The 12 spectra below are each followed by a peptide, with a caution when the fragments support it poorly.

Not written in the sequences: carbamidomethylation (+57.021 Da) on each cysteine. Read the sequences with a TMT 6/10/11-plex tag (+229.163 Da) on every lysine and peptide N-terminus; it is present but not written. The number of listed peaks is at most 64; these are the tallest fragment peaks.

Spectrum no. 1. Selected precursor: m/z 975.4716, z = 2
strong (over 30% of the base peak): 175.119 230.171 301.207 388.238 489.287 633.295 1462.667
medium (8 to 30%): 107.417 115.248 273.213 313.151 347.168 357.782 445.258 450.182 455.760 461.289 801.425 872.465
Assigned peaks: 175.119 -> y1; 347.168 -> y3; 633.295 -> y6; 301.207 -> b1; 388.238 -> b2; 489.287 -> b3; 801.425 -> b6; 872.465 -> b7; 273.213 -> a1; 461.289 -> a3; 313.151 -> int. PTN; 230.171 -> tag ion
Best match: ASTPTNATAASDANTGDR (prob. 90%)
Chemical formula: C74[13C]4H129N24[15N]O33
From protein: Glycogen synthase kinase-3 beta (GSK3B, P49841)
Taxon: Homo sapiens
Observed mass: 1948.929 Da

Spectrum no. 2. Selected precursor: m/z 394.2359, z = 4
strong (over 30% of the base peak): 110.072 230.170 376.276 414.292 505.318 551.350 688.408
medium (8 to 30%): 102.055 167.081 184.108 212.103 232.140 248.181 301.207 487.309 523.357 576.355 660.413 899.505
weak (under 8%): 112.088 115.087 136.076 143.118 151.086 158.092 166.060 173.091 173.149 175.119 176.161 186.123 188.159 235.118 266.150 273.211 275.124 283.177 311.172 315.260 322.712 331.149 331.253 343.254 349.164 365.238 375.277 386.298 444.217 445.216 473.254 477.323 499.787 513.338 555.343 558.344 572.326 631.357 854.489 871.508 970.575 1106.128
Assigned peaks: 376.276 -> y1; 505.318 -> y2; 576.355 -> y3; 301.207 -> b1; 414.292 -> b2; 551.350 -> b3; 688.408 -> b4; 899.505 -> b6; 499.787 -> b7^2; 487.309 -> y2-H2O; 558.344 -> y3-H2O; 273.211 -> a1; 386.298 -> a2; 523.357 -> a3; 660.413 -> a4; 871.508 -> a6; 184.108 -> int. PN-CO; 212.103 -> int. PN; 235.118 -> int. HP; 275.124 -> int. HH; 311.172 -> int. PNV; 349.164 -> int. HPN; 102.055 -> immonium E; 110.072 -> immonium H; 230.170 -> tag ion
Best match: AIHHPNVAEK (prob. 99%)
Chemical formula: C65[13C]8H118N18[15N]2O18
Observed mass: 1572.914 Da

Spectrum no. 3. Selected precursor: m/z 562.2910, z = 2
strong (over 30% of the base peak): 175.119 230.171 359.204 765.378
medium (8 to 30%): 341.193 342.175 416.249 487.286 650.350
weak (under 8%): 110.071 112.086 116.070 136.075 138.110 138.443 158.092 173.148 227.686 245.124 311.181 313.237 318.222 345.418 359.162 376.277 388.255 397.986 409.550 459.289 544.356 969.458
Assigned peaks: 175.119 -> y1; 359.204 -> y3; 416.249 -> b1; 487.286 -> b2; 650.350 -> b3; 765.378 -> b4; 158.092 -> y1-NH3; 245.124 -> y2-NH3; 341.193 -> y3-H2O; 342.175 -> y3-NH3; 388.255 -> a1; 459.289 -> a2; 112.086 -> immonium R-NH3; 136.075 -> immonium Y; 230.171 -> tag ion
Best match: WAYDPSR (prob. 95%)
Chemical formula: C49[13C]4H75N12[15N]O14
From protein: Focal adhesion kinase 1 (PTK2, Q05397)
Taxon: Homo sapiens
Observed mass: 1122.567 Da

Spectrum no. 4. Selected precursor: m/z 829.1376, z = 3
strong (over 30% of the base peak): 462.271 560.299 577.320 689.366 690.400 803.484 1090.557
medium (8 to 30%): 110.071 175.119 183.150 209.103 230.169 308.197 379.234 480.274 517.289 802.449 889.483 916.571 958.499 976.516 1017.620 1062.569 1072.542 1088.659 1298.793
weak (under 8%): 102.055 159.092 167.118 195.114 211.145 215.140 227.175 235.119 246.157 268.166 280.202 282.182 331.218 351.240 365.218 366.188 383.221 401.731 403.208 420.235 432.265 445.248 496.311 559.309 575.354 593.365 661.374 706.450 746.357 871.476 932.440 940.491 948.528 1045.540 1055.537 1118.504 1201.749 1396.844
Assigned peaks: 175.119 -> y1; 246.157 -> y2; 577.320 -> y5; 690.400 -> y6; 803.484 -> y7; 916.571 -> y8; 1017.620 -> y9; 1088.659 -> y10; 1201.749 -> y11; 1298.793 -> y12; 331.218 -> b1; 432.265 -> b2; 689.366 -> b4; 802.449 -> b5; 889.483 -> b6; 976.516 -> b7; 1090.557 -> b8; 366.188 -> y3-NH3; 560.299 -> y5-NH3; 871.476 -> b6-H2O; 958.499 -> b7-H2O; 1072.542 -> b8-H2O; 661.374 -> a4; 1062.569 -> a8; 167.118 -> int. PP-CO; 183.150 -> int. PL-CO; 195.114 -> int. PP; 209.103 -> int. HA; 211.145 -> int. PL; 215.140 -> int. TI; 227.175 -> int. IL; 235.119 -> int. PH; 282.182 -> int. PLA; 308.197 -> int. PPL; 379.234 -> int. PPLA; 403.208 -> int. PPHA; 496.311 -> int. PLATI; 593.365 -> int. PPLATI; 102.055 -> immonium E; 110.071 -> immonium H; 230.169 -> tag ion
Best match: TTQELSSNPPLATILIPPHAR (prob. 99%)
Chemical formula: C108[13C]4H186N29[15N]O33
From protein: Glycogen synthase kinase-3 beta (GSK3B, P49841)
Taxon: Homo sapiens
Observed mass: 2484.391 Da

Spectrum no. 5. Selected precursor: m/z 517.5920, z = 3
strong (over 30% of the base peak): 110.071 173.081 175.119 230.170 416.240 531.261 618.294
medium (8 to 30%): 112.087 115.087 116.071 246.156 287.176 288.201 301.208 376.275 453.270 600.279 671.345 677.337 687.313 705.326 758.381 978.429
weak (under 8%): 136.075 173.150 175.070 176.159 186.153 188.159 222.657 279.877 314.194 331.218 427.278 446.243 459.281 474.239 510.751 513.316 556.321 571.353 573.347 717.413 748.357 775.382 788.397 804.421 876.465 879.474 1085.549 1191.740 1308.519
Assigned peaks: 175.119 -> y1; 331.218 -> y2; 222.657 -> y3^2; 573.347 -> y4; 287.176 -> y4^2; 510.751 -> y9^2; 301.208 -> b1; 416.240 -> b2; 531.261 -> b3; 618.294 -> b4; 705.326 -> b5; 978.429 -> b8; 314.194 -> y2-NH3; 427.278 -> y3-NH3; 556.321 -> y4-NH3; 671.345 -> y5-NH3; 758.381 -> y6-NH3; 600.279 -> b4-H2O; 687.313 -> b5-H2O; 175.070 -> int. SS; 112.087 -> immonium R-NH3; 230.170 -> tag ion
Best match: ADDSSASDEIRR (prob. 99%)
Chemical formula: C58[13C]4H104N19[15N]O26
From protein: Mitogen-activated protein kinase kinase kinase 4 (MAP3K4, Q9Y6R4)
Taxon: Homo sapiens
Observed mass: 1549.754 Da

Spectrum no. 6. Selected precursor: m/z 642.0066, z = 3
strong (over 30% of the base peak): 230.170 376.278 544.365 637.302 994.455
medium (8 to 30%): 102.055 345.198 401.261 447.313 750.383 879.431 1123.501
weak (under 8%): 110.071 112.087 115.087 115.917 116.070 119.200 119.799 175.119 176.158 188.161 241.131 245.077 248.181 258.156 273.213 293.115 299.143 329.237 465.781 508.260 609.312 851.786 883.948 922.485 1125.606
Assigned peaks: 376.278 -> y1; 447.313 -> y2; 544.365 -> y3; 401.261 -> y5^2; 465.781 -> y6^2; 345.198 -> b1; 508.260 -> b2; 637.302 -> b3; 750.383 -> b4; 879.431 -> b5; 994.455 -> b6; 1123.501 -> b7; 609.312 -> a3; 245.077 -> int. ED; 258.156 -> int. TR; 293.115 -> int. YE; 102.055 -> immonium E; 112.087 -> immonium R-NH3; 230.170 -> tag ion
Best match: DYELEDETRPAK (prob. 99%)
Chemical formula: C78[13C]8H136N18[15N]2O29
From protein: Wee1-like protein kinase (WEE1, P30291)
Taxon: Homo sapiens
Observed mass: 1922.998 Da

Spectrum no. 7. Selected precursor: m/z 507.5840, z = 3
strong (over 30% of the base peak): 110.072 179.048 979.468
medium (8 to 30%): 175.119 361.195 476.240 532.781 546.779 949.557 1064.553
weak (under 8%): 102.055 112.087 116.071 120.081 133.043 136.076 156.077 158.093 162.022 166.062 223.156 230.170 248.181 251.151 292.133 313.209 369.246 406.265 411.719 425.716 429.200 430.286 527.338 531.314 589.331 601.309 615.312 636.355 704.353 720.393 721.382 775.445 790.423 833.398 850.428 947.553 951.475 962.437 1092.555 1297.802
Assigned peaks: 179.048 -> y1; 292.133 -> y2; 721.382 -> b4; 361.195 -> b4^2; 850.428 -> b5; 425.716 -> b5^2; 979.468 -> b6; 1092.555 -> b7; 546.779 -> b7^2; 615.312 -> b8^2; 589.331 -> b3-NH3; 704.353 -> b4-NH3; 833.398 -> b5-NH3; 962.437 -> b6-NH3; 951.475 -> a6; 1064.553 -> a7; 223.156 -> int. LH-CO; 251.151 -> int. LH; 102.055 -> immonium E; 110.072 -> immonium H; 112.087 -> immonium R-NH3; 133.043 -> immonium C(cam); 136.076 -> immonium Y; 230.170 -> tag ion
Best match: RYGDEELHLC (prob. 99%)
Chemical formula: C62[13C]4H102N17[15N]O21S
From protein: Insulin receptor (INSR, P06213)
Taxon: Homo sapiens
Observed mass: 1519.730 Da

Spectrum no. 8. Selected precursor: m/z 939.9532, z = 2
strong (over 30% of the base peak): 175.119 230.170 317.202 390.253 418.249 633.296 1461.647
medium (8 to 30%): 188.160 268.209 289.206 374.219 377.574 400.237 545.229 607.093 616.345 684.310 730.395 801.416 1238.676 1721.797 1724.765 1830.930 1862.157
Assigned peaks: 175.119 -> y1; 633.296 -> y6; 1461.647 -> y15; 317.202 -> b1; 418.249 -> b2; 616.345 -> b4; 730.395 -> b5; 801.416 -> b6; 545.229 -> y5-NH3; 400.237 -> b2-H2O; 289.206 -> a1; 390.253 -> a2; 230.170 -> tag ion
Best match: STPTNATAASDANTGDR (prob. 90%)
Chemical formula: C71[13C]4H124N23[15N]O32
From protein: Glycogen synthase kinase-3 beta (GSK3B, P49841)
Taxon: Homo sapiens
Observed mass: 1877.892 Da

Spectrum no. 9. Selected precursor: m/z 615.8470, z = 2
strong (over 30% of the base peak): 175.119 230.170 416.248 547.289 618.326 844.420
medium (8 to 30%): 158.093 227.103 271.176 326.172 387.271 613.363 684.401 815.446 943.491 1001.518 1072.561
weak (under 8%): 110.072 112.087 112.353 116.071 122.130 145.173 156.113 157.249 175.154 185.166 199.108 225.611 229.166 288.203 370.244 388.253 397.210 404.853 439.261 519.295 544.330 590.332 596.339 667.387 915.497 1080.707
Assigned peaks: 175.119 -> y1; 288.203 -> y2; 387.271 -> y3; 613.363 -> y5; 684.401 -> y6; 815.446 -> y7; 416.248 -> b1; 547.289 -> b2; 618.326 -> b3; 844.420 -> b5; 943.491 -> b6; 158.093 -> y1-NH3; 271.176 -> y2-NH3; 370.244 -> y3-NH3; 596.339 -> y5-NH3; 388.253 -> a1; 519.295 -> a2; 590.332 -> a3; 915.497 -> a6; 199.108 -> int. PE-CO; 227.103 -> int. PE; 326.172 -> int. PEV; 397.210 -> int. APEV; 112.087 -> immonium R-NH3; 230.170 -> tag ion
Best match: WMAPEVIR (prob. 80%) or WMAPEVLR (prob. 15%)
I/L variants: identical fragment masses.
Observed mass: 1229.679 Da

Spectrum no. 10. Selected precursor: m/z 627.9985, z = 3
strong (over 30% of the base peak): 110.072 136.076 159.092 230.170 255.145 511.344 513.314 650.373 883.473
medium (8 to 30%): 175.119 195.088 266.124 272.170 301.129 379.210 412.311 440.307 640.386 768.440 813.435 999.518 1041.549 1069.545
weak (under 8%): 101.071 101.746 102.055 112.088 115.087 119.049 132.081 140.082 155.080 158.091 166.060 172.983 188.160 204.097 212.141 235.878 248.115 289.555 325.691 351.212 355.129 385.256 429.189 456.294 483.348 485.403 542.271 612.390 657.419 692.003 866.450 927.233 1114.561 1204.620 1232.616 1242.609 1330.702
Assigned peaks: 175.119 -> y1; 272.170 -> y2; 385.256 -> y3; 456.294 -> y4; 513.314 -> y5; 650.373 -> y6; 325.691 -> y6^2; 813.435 -> y7; 999.518 -> y8; 1242.609 -> y10; 440.307 -> b2; 511.344 -> b3; 640.386 -> b4; 768.440 -> b5; 883.473 -> b6; 1069.545 -> b7; 1232.616 -> b8; 158.091 -> y1-NH3; 255.145 -> y2-NH3; 866.450 -> b6-NH3; 412.311 -> a2; 483.348 -> a3; 612.390 -> a4; 1204.620 -> a8; 195.088 -> int. HG; 266.124 -> int. HGA; 301.129 -> int. YH; 379.210 -> int. HGAI; 429.189 -> int. YHGA; 101.071 -> immonium Q; 102.055 -> immonium E; 110.072 -> immonium H; 112.088 -> immonium R-NH3; 136.076 -> immonium Y; 159.092 -> immonium W; 230.170 -> tag ion
Best match: PLAEQDWYHGAIPR (prob. 99%)
Chemical formula: C84[13C]4H129N22[15N]O23
From protein: Tyrosine-protein kinase Fer (FER, P16591)
Taxon: Homo sapiens
Observed mass: 1880.974 Da

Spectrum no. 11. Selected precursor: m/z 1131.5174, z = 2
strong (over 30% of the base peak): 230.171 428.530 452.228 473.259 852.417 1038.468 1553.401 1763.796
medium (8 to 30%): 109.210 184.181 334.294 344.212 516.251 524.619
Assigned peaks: 452.228 -> y3; 852.417 -> y7; 1038.468 -> y9; 344.212 -> b1; 473.259 -> b2; 230.171 -> tag ion
Best match: NEYCNGGSLADAISENYR (prob. 90%)
Chemical formula: C91[13C]4H145N26[15N]O35S
From protein: Wee1-like protein kinase (WEE1, P30291)
Taxon: Homo sapiens
Observed mass: 2261.020 Da

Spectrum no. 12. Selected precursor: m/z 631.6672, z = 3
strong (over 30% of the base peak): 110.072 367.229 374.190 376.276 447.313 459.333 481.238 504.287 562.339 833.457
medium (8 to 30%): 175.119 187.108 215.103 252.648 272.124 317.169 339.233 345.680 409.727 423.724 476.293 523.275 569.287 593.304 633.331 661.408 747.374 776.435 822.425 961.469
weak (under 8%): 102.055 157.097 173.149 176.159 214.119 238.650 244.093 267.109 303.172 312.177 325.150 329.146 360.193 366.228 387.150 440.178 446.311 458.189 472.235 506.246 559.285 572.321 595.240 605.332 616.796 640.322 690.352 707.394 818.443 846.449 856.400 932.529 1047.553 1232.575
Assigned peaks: 376.276 -> y1; 447.313 -> y2; 562.339 -> y3; 661.408 -> y4; 776.435 -> y5; 833.457 -> y6; 932.529 -> y7; 1047.553 -> y8; 367.229 -> b1; 504.287 -> b2; 252.648 -> b2^2; 633.331 -> b3; 317.169 -> b3^2; 690.352 -> b4; 345.680 -> b4^2; 747.374 -> b5; 374.190 -> b5^2; 846.449 -> b6; 423.724 -> b6^2; 961.469 -> b7; 481.238 -> b7^2; 559.285 -> b9^2; 1232.575 -> b10; 616.796 -> b10^2; 472.235 -> b7-H2O^2; 339.233 -> a1; 476.293 -> a2; 605.332 -> a3; 818.443 -> a6; 157.097 -> int. GV; 187.108 -> int. VD-CO; 214.119 -> int. GGV; 215.103 -> int. VD; 244.093 -> int. EGG; 267.109 -> int. HE; 272.124 -> int. GVD; 329.146 -> int. GGVD; 387.150 -> int. DVGD; 102.055 -> immonium E; 110.072 -> immonium H
Best match: HHEGGVDVGDVDAK (prob. 99%)
Chemical formula: C75[13C]8H131N21[15N]2O27
From protein: ATP-citrate synthase (ACLY, P53396)
Taxon: Homo sapiens
Observed mass: 1891.980 Da

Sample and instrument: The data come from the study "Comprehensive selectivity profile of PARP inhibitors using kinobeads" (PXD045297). Sample from Homo sapiens. The protease here was trypsin.